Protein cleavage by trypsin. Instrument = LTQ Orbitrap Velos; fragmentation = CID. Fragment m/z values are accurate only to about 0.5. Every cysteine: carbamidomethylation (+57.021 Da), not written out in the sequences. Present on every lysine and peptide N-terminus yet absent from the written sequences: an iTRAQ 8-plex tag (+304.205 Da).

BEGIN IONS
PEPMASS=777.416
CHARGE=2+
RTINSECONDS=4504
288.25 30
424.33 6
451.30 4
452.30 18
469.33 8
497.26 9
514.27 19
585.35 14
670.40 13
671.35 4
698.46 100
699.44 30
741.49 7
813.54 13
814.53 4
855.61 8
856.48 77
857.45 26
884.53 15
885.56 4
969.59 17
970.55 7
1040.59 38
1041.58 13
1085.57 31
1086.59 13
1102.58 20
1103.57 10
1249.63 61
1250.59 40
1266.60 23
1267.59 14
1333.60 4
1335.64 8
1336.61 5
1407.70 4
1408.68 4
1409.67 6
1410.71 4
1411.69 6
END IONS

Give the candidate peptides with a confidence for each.
  FW(+31.99)ADLAPELR [highly likely, 90%]

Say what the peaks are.
y2+ at 288.25, a1+ at 424.33, b1+ at 452.30, y4-NH3+ at 497.26, y4+ at 514.27, y5+ at 585.35, b2+ at 670.40, b2+ isotope at 671.35, y6+ at 698.46, y6+ isotope at 699.44, b3+ at 741.49, y7+ at 813.54, y7+ isotope at 814.53, b4+ at 856.48, b4+ isotope at 857.45, y8+ at 884.53, y8+ isotope at 885.56, b5+ at 969.59, b5+ isotope at 970.55, b6+ at 1040.59, b6+ isotope at 1041.58, y9-NH3+ at 1085.57, y9-NH3+ isotope at 1086.59, y9+ at 1102.58, y9+ isotope at 1103.57, b8+ at 1266.60, b8+ isotope at 1267.59

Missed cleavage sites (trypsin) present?
Missed cleavages: none.